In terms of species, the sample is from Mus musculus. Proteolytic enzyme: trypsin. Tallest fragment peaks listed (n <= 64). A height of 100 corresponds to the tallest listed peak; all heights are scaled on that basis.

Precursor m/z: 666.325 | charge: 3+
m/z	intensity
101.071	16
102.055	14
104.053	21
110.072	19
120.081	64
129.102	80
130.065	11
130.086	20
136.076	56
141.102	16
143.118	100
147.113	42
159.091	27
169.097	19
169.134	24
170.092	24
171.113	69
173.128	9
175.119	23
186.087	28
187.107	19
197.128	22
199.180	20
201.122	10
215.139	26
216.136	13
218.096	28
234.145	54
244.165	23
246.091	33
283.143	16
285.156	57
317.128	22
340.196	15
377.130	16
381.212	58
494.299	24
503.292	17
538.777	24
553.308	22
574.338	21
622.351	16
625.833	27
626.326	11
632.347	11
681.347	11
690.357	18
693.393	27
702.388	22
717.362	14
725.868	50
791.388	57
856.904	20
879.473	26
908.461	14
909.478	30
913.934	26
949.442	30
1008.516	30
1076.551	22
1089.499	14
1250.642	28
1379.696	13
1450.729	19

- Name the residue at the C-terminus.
  K (lysine).

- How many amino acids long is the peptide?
  Length: 18 residues.

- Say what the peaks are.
  a2 143.118; y1-H2O 129.102; b2 171.113; imm. F 120.081; y3 381.212; b3 285.156; y14++ 791.388; y2 234.145; y13++ 725.868; y1 147.113; int. NM 246.091; y17++ 949.442; y8 1008.516; int. NM-CO 218.096; y11 1250.642; int. AN 186.087; y11++ 625.833; imm. W 159.091; y6 693.393; y7 879.473; y16++ 913.934; y4 494.299; int. ANM 317.128; imm. M 104.053; y15++ 856.904; y1-NH3 130.086; y13 1450.729; y12++ 690.357; int. NMM 377.130; imm. Q 101.071; y5 622.351; imm. E 102.055; y13-NH3++ 717.362; y12 1379.696; y2-H2O 216.136; y12-H2O++ 681.347

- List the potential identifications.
  VANMMAEGGKEWAQIFSK, confident